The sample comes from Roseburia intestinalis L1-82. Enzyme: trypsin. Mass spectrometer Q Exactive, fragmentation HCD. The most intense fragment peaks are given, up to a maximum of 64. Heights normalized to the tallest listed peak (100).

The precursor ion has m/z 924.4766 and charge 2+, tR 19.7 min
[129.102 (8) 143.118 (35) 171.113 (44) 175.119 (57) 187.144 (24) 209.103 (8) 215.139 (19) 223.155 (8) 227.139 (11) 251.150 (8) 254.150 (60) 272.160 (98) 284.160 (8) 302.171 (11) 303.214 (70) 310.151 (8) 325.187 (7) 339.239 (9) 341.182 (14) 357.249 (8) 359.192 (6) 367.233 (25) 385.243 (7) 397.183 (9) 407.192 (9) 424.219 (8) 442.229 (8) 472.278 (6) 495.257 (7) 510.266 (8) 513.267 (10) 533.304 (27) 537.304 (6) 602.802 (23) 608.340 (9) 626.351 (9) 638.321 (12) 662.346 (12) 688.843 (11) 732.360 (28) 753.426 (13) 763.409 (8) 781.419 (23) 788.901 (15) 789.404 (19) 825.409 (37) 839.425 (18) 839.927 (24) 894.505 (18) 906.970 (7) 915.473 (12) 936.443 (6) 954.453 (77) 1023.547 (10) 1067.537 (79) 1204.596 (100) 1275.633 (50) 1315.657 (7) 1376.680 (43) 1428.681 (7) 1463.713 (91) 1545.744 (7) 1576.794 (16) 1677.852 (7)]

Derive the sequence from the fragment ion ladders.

Converting the precursor at m/z 924.4766 (2+) to neutral mass gives 1846.939 Da.

Reading the y ions from the C-terminus, with water plus a proton (19.018) as the start:
y1 175.119: +156.101 = R
y2 303.214: +128.095 = K
y4 533.304: +230.090 = a gap that could be E + T, or M + V
y5 662.346: +129.042 = E
y6 825.409: +163.063 = Y
y7 954.453: +129.044 = E
y8 1067.537: +113.084 = L/I
y9 1204.596: +137.059 = H
y10 1275.633: +71.037 = A
y11 1376.680: +101.047 = T
y12 1463.713: +87.033 = S
y13 1576.794: +113.081 = L/I
y14 1677.852: +101.058 = T
How far from the last y ion to MH+? 170.09 = a gap that could be A + V, or G + L/I

The b ladder begins at 1.007 (a proton) and is read from the N-terminus:
b2 171.113: +170.106 = a gap that could be A + V, or G + L/I
b3 272.160: +101.047 = T
b4 385.243: +113.083 = L/I
b5 472.278: +87.035 = S
b(n) 781.419: +309.141 = an open gap
b(n) 894.505: +113.086 = L/I
b(n) 1023.547: +129.042 = E
b(n) 1315.657: +292.110 = a gap that could be E + Y
b(n) 1545.744: +230.087 = a gap that could be E + T
Gap between the last b ion and the whole peptide (MH+, less water): 284.19 = a gap that could be K + R

Putting the steps together: <170.106>TLSTAHLEYE<230.087>KR. This is not a full sequence. Any L could be I.

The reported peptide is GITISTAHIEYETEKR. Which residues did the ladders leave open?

170.106 = GI (calculated 170.106)
230.087 = TE (calculated 230.090)
Whole peptide: calculated 1846.942 Da, measured 1846.939.

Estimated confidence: 99%
Annotation:
* 175.119 = y1
* 303.214 = y2
* 533.304 = y4
* 662.346 = y5
* 825.409 = y6
* 954.453 = y7
* 1067.537 = y8
* 1204.596 = y9
* 602.802 = y9 2+
* 1275.633 = y10
* 638.321 = y10 2+
* 1376.680 = y11
* 688.843 = y11 2+
* 1463.713 = y12
* 732.360 = y12 2+
* 1576.794 = y13
* 788.901 = y13 2+
* 1677.852 = y14
* 839.425 = y14 2+
* 171.113 = b2
* 272.160 = b3
* 385.243 = b4
* 472.278 = b5
* 781.419 = b8
* 894.505 = b9
* 1023.547 = b10
* 1315.657 = b12
* 1545.744 = b14
* 936.443 = y7-H2O
* 254.150 = b3-H2O
* 367.233 = b4-H2O
* 626.351 = b7-H2O
* 763.409 = b8-H2O
* 143.118 = a2
* 357.249 = a4
* 753.426 = a8
* 915.473 = p-H2O 2+
* 187.144 = internal IT-CO
* 209.103 = internal AH
* 215.139 = internal IT
* 223.155 = internal HI-CO
* 251.150 = internal HI
* 284.160 = internal TIS-H2O
* 302.171 = internal TIS
* 310.151 = internal TAH
* 341.182 = internal TEK-H2O
* 359.192 = internal TEK
* 397.183 = internal STAH
* 789.404 = y13 2+ M+1
* 839.927 = y14 2+ M+1